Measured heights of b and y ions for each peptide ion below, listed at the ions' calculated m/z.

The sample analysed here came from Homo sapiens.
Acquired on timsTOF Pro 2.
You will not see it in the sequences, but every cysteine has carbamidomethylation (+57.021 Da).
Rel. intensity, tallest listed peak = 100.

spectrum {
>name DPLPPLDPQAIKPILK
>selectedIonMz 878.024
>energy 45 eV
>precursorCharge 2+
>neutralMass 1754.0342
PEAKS
#1 m=326.1711;h=34 = b3
#2 m=423.2238;h=97 = b4
#3 m=470.3337;h=100 = y4
#4 m=520.2766;h=22 = b5
#5 m=598.4286;h=6 = y5
#6 m=633.3607;h=13 = b6
#7 m=711.5127;h=37 = y6
#8 m=748.3876;h=25 = b7
#9 m=782.5499;h=18 = y7
#10 m=910.6084;h=15 = y8
#11 m=973.4989;h=6 = b9
#12 m=1007.6612;h=64 = y9
#13 m=1044.5360;h=20 = b10
#14 m=1122.6881;h=14 = y10
#15 m=1157.6201;h=17 = b11
#16 m=1235.7722;h=25 = y11
#17 m=1332.8250;h=16 = y12
#18 m=1429.8777;h=7 = y13
}

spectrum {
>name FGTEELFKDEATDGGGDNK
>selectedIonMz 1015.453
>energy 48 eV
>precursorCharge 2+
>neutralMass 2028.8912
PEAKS
#1 m=306.1448;h=78 = b3
#2 m=435.1874;h=94 = b4
#3 m=490.2256;h=93 = y5
#4 m=547.2471;h=62 = y6
#5 m=662.2740;h=59 = y7
#6 m=677.3141;h=90 = b6
#7 m=763.3217;h=100 = y8
#8 m=834.3588;h=62 = y9
#9 m=963.4014;h=65 = y10
#10 m=1067.5044;h=62 = b9
#11 m=1078.4283;h=77 = y11
#12 m=1206.5233;h=52 = y12
#13 m=1353.5917;h=42 = y13
}

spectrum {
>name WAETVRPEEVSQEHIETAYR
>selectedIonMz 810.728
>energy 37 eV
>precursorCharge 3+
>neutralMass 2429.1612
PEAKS
#1 m=258.1237;h=51 = b2
#2 m=338.1823;h=84 = y2
#3 m=445.2299;h=100 = y7^2
#4 m=509.7513;h=56 = y8^2
#5 m=510.2671;h=56 = y4
#6 m=639.3097;h=34 = y5
#7 m=752.3937;h=70 = y6
#8 m=839.8947;h=83 = b14^2
#9 m=840.4363;h=56 = b7
#10 m=844.3997;h=26 = y14^2
#11 m=889.4526;h=34 = y7
#12 m=1018.4952;h=47 = y8
#13 m=1087.0297;h=45 = y18^2
#14 m=1098.5215;h=48 = b9
#15 m=1146.5538;h=45 = y9
#16 m=1197.5898;h=31 = b10
#17 m=1541.7230;h=41 = b13
}

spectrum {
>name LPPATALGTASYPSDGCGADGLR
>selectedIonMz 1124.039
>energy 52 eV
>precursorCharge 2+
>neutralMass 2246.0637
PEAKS
#1 m=345.2245;h=16 = y3
#2 m=480.2816;h=89 = b5
#3 m=664.4028;h=100 = b7
#4 m=721.4243;h=68 = b8
#5 m=748.3406;h=76 = y7
#6 m=1104.4739;h=64 = y11
#7 m=1327.6892;h=60 = b14
}

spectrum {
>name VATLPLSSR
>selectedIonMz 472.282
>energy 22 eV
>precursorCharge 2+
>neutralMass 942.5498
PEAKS
#1 m=262.1510;h=12 = y2
#2 m=272.1605;h=9 = b3
#3 m=349.1830;h=14 = y3
#4 m=462.2671;h=9 = y4
#5 m=482.2973;h=49 = b5
#6 m=595.3813;h=16 = b6
#7 m=672.4039;h=56 = y6
#8 m=682.4134;h=10 = b7
#9 m=769.4454;h=8 = b8
#10 m=773.4516;h=100 = y7
}

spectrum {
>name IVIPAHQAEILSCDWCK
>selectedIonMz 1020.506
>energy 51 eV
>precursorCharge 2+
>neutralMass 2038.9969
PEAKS
#1 m=326.2438;h=60 = b3
#2 m=493.2228;h=50 = y3
#3 m=631.3926;h=100 = b6
#4 m=768.2803;h=31 = y5
#5 m=830.4883;h=44 = b8
#6 m=968.3964;h=23 = y7
#7 m=1072.6150;h=31 = b10
#8 m=1281.5602;h=17 = y10
#9 m=1409.6188;h=59 = y11
}

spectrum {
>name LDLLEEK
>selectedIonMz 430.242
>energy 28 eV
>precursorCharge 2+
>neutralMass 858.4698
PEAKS
#1 m=276.1554;h=96 = y2
#2 m=342.2024;h=100 = b3
#3 m=405.1980;h=84 = y3
#4 m=518.2820;h=48 = y4
#5 m=631.3661;h=75 = y5
#6 m=746.3931;h=68 = y6
}

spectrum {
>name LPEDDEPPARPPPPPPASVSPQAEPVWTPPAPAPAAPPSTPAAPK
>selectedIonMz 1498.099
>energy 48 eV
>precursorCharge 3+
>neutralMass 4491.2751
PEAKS
#1 m=769.4223;h=50 = y17^2
#2 m=865.4778;h=100 = y9
#3 m=936.5149;h=60 = y10
#4 m=980.4942;h=55 = b19^2
#5 m=1011.0464;h=72 = y21^2
#6 m=1024.0101;h=88 = b20^2
#7 m=1120.5270;h=27 = b10
#8 m=1440.7845;h=34 = y16
#9 m=1526.7562;h=88 = b29^2
}

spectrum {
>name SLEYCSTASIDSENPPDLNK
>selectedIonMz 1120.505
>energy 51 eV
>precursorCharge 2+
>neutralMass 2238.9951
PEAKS
#1 m=330.1660;h=50 = b3
#2 m=586.3195;h=49 = y5
#3 m=653.2599;h=7 = b5
#4 m=683.3723;h=67 = y6
#5 m=740.2920;h=99 = b6
#6 m=797.4152;h=43 = y7
#7 m=926.4578;h=39 = y8
#8 m=1013.4898;h=35 = y9
#9 m=1128.5167;h=35 = y10
#10 m=1241.6008;h=13 = y11
#11 m=1314.5519;h=100 = b12
#12 m=1328.6328;h=27 = y12
#13 m=1500.7177;h=53 = y14
}